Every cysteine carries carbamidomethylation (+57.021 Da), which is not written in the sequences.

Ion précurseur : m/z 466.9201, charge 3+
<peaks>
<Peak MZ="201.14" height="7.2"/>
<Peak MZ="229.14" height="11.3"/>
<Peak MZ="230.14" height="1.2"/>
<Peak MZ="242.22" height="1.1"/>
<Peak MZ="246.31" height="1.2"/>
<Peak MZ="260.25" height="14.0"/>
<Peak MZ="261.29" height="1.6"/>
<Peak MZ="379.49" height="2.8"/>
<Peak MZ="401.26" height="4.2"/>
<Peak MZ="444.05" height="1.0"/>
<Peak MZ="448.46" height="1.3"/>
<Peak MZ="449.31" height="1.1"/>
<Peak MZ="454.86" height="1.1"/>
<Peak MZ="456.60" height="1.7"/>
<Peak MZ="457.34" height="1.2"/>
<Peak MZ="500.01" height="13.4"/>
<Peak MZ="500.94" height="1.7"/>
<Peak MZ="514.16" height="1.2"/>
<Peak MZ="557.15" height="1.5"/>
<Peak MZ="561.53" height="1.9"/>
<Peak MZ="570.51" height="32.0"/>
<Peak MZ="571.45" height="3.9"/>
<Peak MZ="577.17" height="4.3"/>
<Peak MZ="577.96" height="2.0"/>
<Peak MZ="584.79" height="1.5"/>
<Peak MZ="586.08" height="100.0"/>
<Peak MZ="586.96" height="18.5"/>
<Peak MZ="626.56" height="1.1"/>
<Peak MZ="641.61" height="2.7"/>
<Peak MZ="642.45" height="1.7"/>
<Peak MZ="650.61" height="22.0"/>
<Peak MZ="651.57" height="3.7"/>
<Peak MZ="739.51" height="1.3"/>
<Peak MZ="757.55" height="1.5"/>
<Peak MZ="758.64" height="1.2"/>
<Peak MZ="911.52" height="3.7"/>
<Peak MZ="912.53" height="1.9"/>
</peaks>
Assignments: 260.25: y2 +IK | 379.49: y7++ | 500.01: y9++ +LK | 586.08: y11++ +GD | 650.61: y12++ +E | 229.14: b2 +VE | 401.26: b4 +GD | 570.51: b11++ | 641.61: y12-H2O++
Leading candidate: VEGDLKGPEVDIK (outside chance, 30%)

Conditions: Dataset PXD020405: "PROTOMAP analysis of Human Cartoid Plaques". The sample was obtained from Homo sapiens. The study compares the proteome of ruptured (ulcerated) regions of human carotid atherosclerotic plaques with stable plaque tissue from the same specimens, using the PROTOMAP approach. Recorded for this sample: material: carotid atherosclerotic plaque tissue; clinical group: carotid atherosclerosis; method: SDS-PAGE in-gel tryptic digest, label-free LC-MS/MS; fraction: gel band 1. Proteolysis was carried out with trypsin. Fragmentation used: CID. Fragment tolerance: 0.5 m/z.